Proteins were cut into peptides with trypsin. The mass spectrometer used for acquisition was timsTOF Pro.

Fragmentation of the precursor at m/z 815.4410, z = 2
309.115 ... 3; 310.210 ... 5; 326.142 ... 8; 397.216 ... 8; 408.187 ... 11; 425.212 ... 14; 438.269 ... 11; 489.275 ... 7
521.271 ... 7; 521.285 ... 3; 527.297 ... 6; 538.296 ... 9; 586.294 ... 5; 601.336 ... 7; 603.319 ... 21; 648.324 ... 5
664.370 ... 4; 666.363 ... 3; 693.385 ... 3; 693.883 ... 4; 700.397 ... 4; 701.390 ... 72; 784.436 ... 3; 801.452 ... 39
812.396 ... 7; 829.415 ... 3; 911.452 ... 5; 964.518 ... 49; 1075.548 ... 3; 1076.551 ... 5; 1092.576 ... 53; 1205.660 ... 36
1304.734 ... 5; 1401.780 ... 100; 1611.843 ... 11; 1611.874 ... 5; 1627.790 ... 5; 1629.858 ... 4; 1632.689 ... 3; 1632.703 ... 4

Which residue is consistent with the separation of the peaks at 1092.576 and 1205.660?
The spacing comes out at 113.084. That corresponds to leucine or isoleucine (L/I), residue mass 113.084.

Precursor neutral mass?
The value is 1628.867 Da, the product of (m/z − 1.00728) and 2.

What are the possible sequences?
* NNPVLQYVVNNSLR, near certain

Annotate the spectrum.
b3-NH3 (309.115); PVL internal (310.210); b3 (326.142); a4 (397.216); b4-NH3 (408.187); b4 (425.212); PVLQ internal (438.269); y4 (489.275); b5-NH3 (521.271); b5 (538.296); y5-NH3 (586.294); PVLQY internal (601.336); y5 (603.319); PVLQYV internal (700.397); y12(2+) (701.390); y7 (801.452); b7-NH3 (812.396); b7 (829.415); b8-NH3 (911.452); y8 (964.518); y9-NH3 (1075.548); y9 (1092.576); y10 (1205.660); y11 (1304.734); y12 (1401.780); precursor (1629.858)

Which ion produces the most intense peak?
The peak at m/z 1401.780 is the ion y12, which here means the last 12 residues (PVLQYVVNNSLR), charge 1+.